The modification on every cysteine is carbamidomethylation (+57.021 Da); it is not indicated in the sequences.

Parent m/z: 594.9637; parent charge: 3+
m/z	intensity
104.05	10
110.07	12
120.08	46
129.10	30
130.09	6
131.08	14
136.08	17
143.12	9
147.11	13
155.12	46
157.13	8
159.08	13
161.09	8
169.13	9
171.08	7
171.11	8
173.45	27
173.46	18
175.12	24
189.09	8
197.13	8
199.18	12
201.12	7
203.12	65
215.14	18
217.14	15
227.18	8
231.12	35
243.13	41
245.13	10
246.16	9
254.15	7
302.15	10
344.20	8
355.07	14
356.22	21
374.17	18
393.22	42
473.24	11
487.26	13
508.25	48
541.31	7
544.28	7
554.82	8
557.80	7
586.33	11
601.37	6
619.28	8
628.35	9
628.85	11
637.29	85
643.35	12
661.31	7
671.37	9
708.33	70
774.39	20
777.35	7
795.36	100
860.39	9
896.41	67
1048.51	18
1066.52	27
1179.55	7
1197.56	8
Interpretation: VMLELMGLTSAEDFAR
Confidence: 99%
Formula: C77H127N19O25S2; Calculated mass: 1781.8692 Da; Precursor error: +0.0 ppm; Matched intensity: 74%; Bond coverage: 14 of 15; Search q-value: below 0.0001; Measured neutral mass: 1781.869 Da; Order not fixed by the main ion series: V1-M2
Ions assigned:
104.05: imm M
120.08: imm F
131.08: internal SA-CO
143.12: internal GL-CO
159.08: internal SA
161.09: internal TS-CO
171.08: internal TS-H2O
171.11: internal GL
175.12: y1
189.09: internal TS
197.13: internal LT-H2O
203.12: a2
215.14: internal LT
217.14: internal ML-CO
231.12: b2
243.13: internal LE
245.13: internal ML
246.16: y2
302.15: internal LMG
344.20: b3
356.22: internal LEL
374.17: internal MLE
393.22: y3
473.24: b4
487.26: internal MLEL
508.25: y4
586.33: b5
619.28: y5-H2O
637.29: y5
708.33: y6
774.39: b7
777.35: y7-H2O
795.36: y7
896.41: y8
1048.51: y10-H2O
1066.52: y10
1179.55: y11-H2O
1197.56: y11

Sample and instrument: Species listed for the study: Sulfurospirillum multivorans and Sulfurospirillum cavolei NBRC 109482. Sample conditions: material: cells; extract: crude extract, short SDS gel cleanup. Digestion was done with trypsin. The instrument was Orbitrap Fusion, and the fragmentation method was HCD.